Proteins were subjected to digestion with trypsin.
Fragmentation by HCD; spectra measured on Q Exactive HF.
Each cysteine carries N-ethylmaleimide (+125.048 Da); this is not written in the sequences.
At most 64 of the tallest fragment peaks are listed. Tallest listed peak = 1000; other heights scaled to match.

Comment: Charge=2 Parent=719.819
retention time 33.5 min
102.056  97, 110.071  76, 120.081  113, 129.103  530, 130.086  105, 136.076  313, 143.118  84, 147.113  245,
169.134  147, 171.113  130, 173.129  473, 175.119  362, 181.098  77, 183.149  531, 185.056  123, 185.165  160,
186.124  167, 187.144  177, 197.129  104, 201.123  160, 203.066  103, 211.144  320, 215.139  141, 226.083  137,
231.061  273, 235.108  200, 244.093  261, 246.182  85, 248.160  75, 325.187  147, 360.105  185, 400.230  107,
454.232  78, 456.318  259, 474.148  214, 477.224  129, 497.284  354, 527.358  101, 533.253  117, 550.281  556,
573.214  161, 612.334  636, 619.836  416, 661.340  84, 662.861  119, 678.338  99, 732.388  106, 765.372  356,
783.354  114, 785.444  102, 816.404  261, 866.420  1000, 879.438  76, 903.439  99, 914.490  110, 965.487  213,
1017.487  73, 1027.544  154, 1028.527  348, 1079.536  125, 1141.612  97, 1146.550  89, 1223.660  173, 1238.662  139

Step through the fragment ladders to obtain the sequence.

Precursor m/z 719.819 at 2+ works out to 1437.623 Da neutral mass.

Beginning at water plus a proton (19.018), read the y ions from the C-terminus:
y1 175.119: +156.101 = R
y? 550.281: +375.162 = an unassigned stretch
y? 678.338: +128.057 = Q
y? 765.372: +87.034 = S
y? 866.420: +101.048 = T
y? 965.487: +99.067 = V
y? 1079.536: +114.049 = N
Step from the final y ion to the whole peptide (MH+): 359.09 = a gap that fits C(+125.05) + M (order open)

Series: b; read from: N-terminus; start: a proton (1.007):
b2 231.061: +230.054 = a mass that would fit D + D
b3 360.105: +129.044 = E
b4 474.148: +114.043 = N
b5 573.214: +99.066 = V

That gives <230.054>ENVTSQ<375.162>R; these steps do not settle the rest.

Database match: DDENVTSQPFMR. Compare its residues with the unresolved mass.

230.054 Da is DD, whose residues add up to 230.054.
375.162 Da is PFM, whose residues add up to 375.162.
Peptide mass: 1437.619 Da (calculated).

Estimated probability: 99%
Interpreted peaks: y1 +R = 175.119 | y4 +PFM = 550.281 | y5 +Q = 678.338 | y6 +S = 765.372 | y7 +T = 866.420 | y8 +V = 965.487 | y9 +N = 1079.536 | b2 +DD = 231.061 | b3 +E = 360.105 | b4 +N = 474.148 | b5 +V = 573.214 | y4-NH3 = 533.253 | a2 = 203.066 | imm E = 102.056 | imm F = 120.081